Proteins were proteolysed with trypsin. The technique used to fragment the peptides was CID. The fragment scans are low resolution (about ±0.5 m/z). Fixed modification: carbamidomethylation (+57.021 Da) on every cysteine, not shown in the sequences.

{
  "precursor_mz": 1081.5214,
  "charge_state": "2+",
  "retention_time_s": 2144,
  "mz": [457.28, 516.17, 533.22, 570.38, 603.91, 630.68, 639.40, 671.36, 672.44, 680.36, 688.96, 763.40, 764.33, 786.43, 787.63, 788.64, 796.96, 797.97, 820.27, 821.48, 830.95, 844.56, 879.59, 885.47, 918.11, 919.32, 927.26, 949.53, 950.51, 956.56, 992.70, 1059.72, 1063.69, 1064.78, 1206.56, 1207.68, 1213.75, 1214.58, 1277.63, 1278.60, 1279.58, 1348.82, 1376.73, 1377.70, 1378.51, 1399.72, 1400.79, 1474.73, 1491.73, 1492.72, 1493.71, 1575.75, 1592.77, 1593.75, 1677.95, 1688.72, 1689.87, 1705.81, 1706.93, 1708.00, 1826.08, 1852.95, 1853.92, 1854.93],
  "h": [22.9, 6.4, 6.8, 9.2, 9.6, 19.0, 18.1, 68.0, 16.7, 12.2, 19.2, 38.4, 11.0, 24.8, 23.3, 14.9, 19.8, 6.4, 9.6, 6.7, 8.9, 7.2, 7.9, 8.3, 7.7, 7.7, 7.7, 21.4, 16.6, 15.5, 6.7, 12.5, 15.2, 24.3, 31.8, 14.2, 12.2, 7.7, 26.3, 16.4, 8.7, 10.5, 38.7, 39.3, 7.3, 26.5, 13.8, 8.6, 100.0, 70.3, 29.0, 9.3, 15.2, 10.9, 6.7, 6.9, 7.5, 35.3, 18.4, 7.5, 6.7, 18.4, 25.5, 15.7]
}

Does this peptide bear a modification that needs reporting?
Nope.

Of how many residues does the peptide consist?
Residue count: 18.

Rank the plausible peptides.
1. RYVNTEGEQEAVDTLFYK | very high, 99%

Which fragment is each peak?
{"457.28": "y3", "570.38": "y4", "671.36": "y5", "786.43": "y6", "885.47": "y7", "956.56": "y8", "1213.75": "y10", "1399.72": "y12", "533.22": "b4", "763.40": "b6", "949.53": "b8", "1206.56": "b10", "603.91": "b10^2", "1277.63": "b11", "639.40": "b11^2", "1376.73": "b12", "688.96": "b12^2", "1491.73": "b13", "1592.77": "b14", "796.96": "b14^2", "1705.81": "b15", "1852.95": "b16", "516.17": "b4-NH3", "1474.73": "b13-NH3", "1575.75": "b14-NH3", "1688.72": "b15-NH3", "844.56": "b15-H2O^2", "918.11": "b16-H2O^2", "1677.95": "a15", "672.44": "y5 isotope", "764.33": "b6 isotope", "950.51": "b8 isotope", "1207.68": "b10 isotope", "1214.58": "y10 isotope", "1278.60": "b11 isotope", "1377.70": "b12 isotope", "1400.79": "y12 isotope", "1492.72": "b13 isotope", "1593.75": "b14 isotope", "1689.87": "b15-NH3 isotope", "1706.93": "b15 isotope", "1853.92": "b16 isotope"}

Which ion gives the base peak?
Peak at m/z 1491.73, assigned b13: the first 13 residues (RYVNTEGEQEAVD), charge 1+.

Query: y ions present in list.
y3, y4, y5, y6, y7, y8, y10 and y12.

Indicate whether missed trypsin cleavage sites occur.
The missed-cleavage count is 1, with no cut after R1.

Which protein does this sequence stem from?
3-isopropylmalate dehydrogenase (leuB, P05645), residues 148 to 165.